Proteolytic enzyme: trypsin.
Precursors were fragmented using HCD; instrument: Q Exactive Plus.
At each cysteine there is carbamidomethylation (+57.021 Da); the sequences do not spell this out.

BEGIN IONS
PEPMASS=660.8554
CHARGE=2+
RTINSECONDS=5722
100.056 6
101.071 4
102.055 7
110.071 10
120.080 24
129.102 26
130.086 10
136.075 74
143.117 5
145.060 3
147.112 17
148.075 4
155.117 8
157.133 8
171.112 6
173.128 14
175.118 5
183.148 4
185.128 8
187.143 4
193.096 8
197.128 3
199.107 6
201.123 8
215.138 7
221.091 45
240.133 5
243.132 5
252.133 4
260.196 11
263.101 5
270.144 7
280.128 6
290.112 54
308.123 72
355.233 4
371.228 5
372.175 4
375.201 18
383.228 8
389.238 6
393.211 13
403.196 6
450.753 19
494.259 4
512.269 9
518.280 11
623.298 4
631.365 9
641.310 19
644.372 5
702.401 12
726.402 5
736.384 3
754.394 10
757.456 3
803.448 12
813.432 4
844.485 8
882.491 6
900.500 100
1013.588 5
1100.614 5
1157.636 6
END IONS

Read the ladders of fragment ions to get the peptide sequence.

The precursor sits at m/z 660.8554 with charge 2+, so the neutral mass is 1319.696 Da.

Reading from the C-terminal end, the y series starts at water plus a proton (19.018):
y1 147.112: +128.094 = K
y2 260.196: +113.084 = L/I
y3 389.238: +129.042 = E
y4 518.280: +129.042 = E
y5 631.365: +113.085 = L/I
y6 702.401: +71.036 = A
y7 803.448: +101.047 = T
y8 900.500: +97.052 = P
y9 1013.588: +113.088 = L/I
y10 1100.614: +87.026 = S
y11 1157.636: +57.022 = G
How far from the last y ion to MH+? 163.07 = Y

b ladder, starting at 1.007 for a proton, read from the N-terminus:
b2 221.091: +220.084 = a gap (could be G + Y, in either order)
b3 308.123: +87.032 = S

We match the spectrum to YGSLPTALEELK, calculated mass 1319.697 Da. Caveat: nothing in these steps tells L from I.

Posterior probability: 99%
Annotation: {"y1": 147.112, "y2": 260.196, "y3": 389.238, "y4": 518.280, "y5": 631.365, "y6": 702.401, "y7": 803.448, "y8": 900.500, "y8^2": 450.753, "y9": 1013.588, "y10": 1100.614, "y11": 1157.636, "b2": 221.091, "b3": 308.123, "y1-H2O": 129.102, "y1-NH3": 130.086, "y3-H2O": 371.228, "y8-H2O": 882.491, "b3-H2O": 290.112, "b4-H2O": 403.196, "a2": 193.096, "a3": 280.128, "GS internal": 145.060, "AL-CO internal": 157.133, "PT-CO internal": 171.112, "SL-CO internal": 173.128, "AL internal": 185.128, "PT internal": 199.107, "SL internal": 201.123, "LE-CO internal": 215.138, "LE internal": 243.132, "PTA-H2O internal": 252.133, "PTA internal": 270.144, "LEE internal": 372.175, "LPTA internal": 383.228, "PTALE internal": 512.269, "PTALEE internal": 641.310, "imm E": 102.055, "imm Y": 136.075}